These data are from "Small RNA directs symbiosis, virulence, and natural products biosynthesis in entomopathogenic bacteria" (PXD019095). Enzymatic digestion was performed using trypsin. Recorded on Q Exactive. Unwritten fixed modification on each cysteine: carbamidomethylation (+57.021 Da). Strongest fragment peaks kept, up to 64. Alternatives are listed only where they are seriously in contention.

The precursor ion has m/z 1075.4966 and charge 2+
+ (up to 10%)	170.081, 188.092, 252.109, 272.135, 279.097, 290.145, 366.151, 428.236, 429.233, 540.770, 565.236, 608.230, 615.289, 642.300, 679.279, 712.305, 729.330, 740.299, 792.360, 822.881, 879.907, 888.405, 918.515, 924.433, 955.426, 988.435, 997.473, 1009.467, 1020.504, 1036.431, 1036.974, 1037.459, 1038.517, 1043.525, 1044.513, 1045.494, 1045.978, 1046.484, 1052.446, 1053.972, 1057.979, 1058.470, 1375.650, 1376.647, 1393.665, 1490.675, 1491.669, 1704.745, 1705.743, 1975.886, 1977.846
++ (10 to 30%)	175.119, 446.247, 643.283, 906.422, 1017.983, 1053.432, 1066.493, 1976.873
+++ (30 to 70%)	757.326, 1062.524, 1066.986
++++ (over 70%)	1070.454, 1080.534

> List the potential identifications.
DYLNHNPTDPHWVDRDR [confident]

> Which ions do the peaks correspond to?
175.119 y(1), 252.109 internal NH, 272.135 y(2)-H2O, 279.097 b(2), 290.145 y(2), 366.151 internal NHN, 428.236 y(3)-H2O, 429.233 y(3)-H2O 13C, 446.247 y(3), 540.770 y(8)++, 615.289 a(5), 643.283 b(5), 729.330 a(6), 740.299 b(6)-NH3, 757.326 b(6), 822.881 y(13)++, 879.907 y(14)++, 955.426 b(8), 988.435 b(16)++, 1009.467 y(16)-NH3++, 1017.983 y(16)++, 1052.446 b(9)-H2O, 1053.432 b(9)-NH3, 1062.524 y(8)-H2O, 1066.493 p-H2O++, 1066.986 p-NH3++, 1070.454 b(9), 1080.534 y(8), 1375.650 y(11)-H2O, 1376.647 y(11)-NH3, 1393.665 y(11), 1704.745 b(14), 1705.743 b(14) 13C, 1975.886 b(16), 1976.873 b(16) 13C, 1977.846 b(16) 13C2

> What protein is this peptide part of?
Transketolase (tkt, A0A6L9JJE9), residues 43 to 59.

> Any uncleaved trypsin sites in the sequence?
The peptide has 1, after R15.

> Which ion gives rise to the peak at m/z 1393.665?
The peak at m/z 1393.665 belongs to y(11), i.e. the last 11 residues (PTDPHWVDRDR), charge 1+.

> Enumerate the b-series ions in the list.
b2, b5, b6, b8, b9, b14 and b16.